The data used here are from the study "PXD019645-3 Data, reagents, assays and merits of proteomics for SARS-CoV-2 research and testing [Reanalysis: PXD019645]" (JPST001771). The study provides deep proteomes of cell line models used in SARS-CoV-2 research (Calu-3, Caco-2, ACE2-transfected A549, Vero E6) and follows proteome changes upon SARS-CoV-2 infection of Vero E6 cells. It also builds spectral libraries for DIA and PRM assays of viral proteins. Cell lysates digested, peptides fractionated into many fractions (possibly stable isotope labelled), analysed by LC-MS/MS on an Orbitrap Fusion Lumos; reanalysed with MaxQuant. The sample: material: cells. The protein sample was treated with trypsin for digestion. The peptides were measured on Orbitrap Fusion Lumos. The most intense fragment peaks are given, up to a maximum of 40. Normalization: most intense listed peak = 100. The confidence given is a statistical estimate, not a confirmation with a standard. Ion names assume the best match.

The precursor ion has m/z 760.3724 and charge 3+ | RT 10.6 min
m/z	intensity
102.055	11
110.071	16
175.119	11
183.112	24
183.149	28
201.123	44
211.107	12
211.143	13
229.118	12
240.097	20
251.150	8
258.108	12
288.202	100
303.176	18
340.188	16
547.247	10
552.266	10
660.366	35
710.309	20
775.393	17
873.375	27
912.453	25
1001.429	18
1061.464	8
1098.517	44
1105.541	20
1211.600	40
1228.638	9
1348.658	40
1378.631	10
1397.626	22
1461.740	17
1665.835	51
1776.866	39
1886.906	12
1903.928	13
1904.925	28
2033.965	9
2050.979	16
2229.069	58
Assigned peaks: 175.119 -> y1 | 288.202 -> y2 | 660.366 -> y6 | 775.393 -> y7 | 912.453 -> y8 | 1098.517 -> y10 | 1211.600 -> y11 | 1348.658 -> y12 | 1461.740 -> y13 | 1665.835 -> y15 | 2050.979 -> y18 | 229.118 -> b2 | 1776.866 -> y16-NH3 | 1903.928 -> y17-H2O | 1904.925 -> y17-NH3 | 2033.965 -> y18-NH3 | 211.107 -> b2-H2O | 102.055 -> a1 | 201.123 -> a2 | 240.097 -> EQ-H2O internal | 251.150 -> LH internal | 258.108 -> EQ internal | 110.071 -> imm. H
Assignment: EVEQQGFLHLGEHDGSLDLR - very strong
PTMs: none
Calculated mass: 2278.0978 Da
Mass error: -1.1 ppm
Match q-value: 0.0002
Observed mass: 2278.095 Da
Order taken from the database: E1-V2, E3-Q5, G6-F7, G11-E12, G15-D18